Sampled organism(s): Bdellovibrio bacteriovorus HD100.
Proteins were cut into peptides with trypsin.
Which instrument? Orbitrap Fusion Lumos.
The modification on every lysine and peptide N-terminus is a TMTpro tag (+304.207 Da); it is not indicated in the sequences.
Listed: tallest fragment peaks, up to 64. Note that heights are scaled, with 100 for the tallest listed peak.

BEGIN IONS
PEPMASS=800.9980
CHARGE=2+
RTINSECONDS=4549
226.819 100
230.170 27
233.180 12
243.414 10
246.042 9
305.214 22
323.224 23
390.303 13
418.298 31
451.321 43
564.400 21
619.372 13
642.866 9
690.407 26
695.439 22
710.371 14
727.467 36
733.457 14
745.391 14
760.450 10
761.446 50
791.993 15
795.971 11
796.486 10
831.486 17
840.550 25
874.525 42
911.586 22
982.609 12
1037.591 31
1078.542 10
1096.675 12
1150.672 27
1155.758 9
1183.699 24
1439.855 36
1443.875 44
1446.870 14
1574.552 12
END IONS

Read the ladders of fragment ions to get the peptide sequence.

The precursor's neutral mass is 1599.981 Da, given m/z 800.9980 and charge 2+.

y series, C-terminal residue first, counted from water plus a proton (19.018):
y1 451.321: +432.303 = K(+304.21)
y2 564.400: +113.079 = L/I
y3 727.467: +163.067 = Y
y4 840.550: +113.083 = L/I
y5 911.586: +71.036 = A
y7 1096.675: +185.089 = possibly A + N, or G + Q (order not shown)
y8 1183.699: +87.024 = S
What is left from the last y ion to MH+: 417.29 = L/I with the terminal +304.21

b series (read from the N-terminus; start 1.007, a proton):
b1 418.298: +417.291 = L/I with the terminal +304.21
b3 619.372: +201.074 = possibly N + S (order not shown)
b4 690.407: +71.035 = A
b5 761.446: +71.039 = A
b6 874.525: +113.079 = L/I
b7 1037.591: +163.066 = Y
b8 1150.672: +113.081 = L/I
Going from the last b ion to the whole peptide (MH+ minus water): 432.31 = K(+304.21)

The complement of y 1096.675 lies 114.05 from b 619.372: N

matched_peptide = LSNAALYLK; calculated_mass = 1599.985 Da. The steps do not tell L from I, so the letters chosen there are not shown by the ladders.

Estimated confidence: 0.99
Labelled peaks:
305.214	cleaved tag
390.303	a1+
418.298	b1+
451.321	y1+
564.400	y2+
619.372	b3+
690.407	b4+
727.467	y3+
761.446	b5+
791.993	precursor-H2O++
840.550	y4+
874.525	b6+
911.586	y5+
1037.591	b7+
1096.675	y7+
1150.672	b8+
1183.699	y8+